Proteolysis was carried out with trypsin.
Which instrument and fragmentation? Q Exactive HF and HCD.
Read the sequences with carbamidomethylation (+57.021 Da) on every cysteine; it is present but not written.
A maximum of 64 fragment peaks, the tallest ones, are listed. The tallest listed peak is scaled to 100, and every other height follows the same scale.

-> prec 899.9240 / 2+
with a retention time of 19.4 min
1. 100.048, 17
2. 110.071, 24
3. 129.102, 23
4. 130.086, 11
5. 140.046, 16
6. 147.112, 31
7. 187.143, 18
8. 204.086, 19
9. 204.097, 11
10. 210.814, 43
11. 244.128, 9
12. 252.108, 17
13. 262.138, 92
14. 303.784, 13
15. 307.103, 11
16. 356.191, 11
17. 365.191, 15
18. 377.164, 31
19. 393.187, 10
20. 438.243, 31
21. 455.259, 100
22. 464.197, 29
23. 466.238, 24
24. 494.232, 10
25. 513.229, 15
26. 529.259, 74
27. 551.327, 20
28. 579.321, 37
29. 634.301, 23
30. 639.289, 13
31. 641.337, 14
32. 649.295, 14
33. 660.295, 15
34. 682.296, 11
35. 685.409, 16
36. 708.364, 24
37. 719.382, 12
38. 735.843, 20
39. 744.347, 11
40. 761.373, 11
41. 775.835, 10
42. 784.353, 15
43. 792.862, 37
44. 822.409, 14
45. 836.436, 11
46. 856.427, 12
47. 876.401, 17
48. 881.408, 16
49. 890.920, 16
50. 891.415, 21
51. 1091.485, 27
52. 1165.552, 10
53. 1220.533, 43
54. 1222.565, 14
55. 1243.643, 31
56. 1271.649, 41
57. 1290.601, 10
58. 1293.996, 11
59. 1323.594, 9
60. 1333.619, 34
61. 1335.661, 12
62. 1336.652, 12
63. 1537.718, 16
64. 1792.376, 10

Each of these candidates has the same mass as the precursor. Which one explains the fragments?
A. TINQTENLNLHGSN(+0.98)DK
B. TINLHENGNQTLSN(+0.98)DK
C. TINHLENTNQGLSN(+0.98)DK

Candidate C. Matched b and y ions: 8 for A, 14 for B and 19 for C.

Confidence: very strong, 99%
What each peak is: 147.11: y1; 262.14: y2; 377.16: y3; 464.20: y4; 634.30: y6; 876.40: y8; 1091.49: y10; 1220.53: y11; 1333.62: y12; 735.84: y13^2; 792.86: y14^2; 466.24: b4; 579.32: b5; 708.36: b6; 822.41: b7; 1165.55: b10; 1222.57: b11; 1335.66: b12; 1537.72: b14; 129.10: y1-H2O; 130.09: y1-NH3; 244.13: y2-H2O; 744.35: y7-H2O; 784.35: y14-NH3^2; 187.14: a2; 438.24: a4; 551.33: a5; 890.92: precursor-H2O^2; 891.42: precursor-NH3^2; 252.11: internal NH; 365.19: internal INH; 494.23: internal NHLE; 110.07: imm H; 1336.65: b12 M+1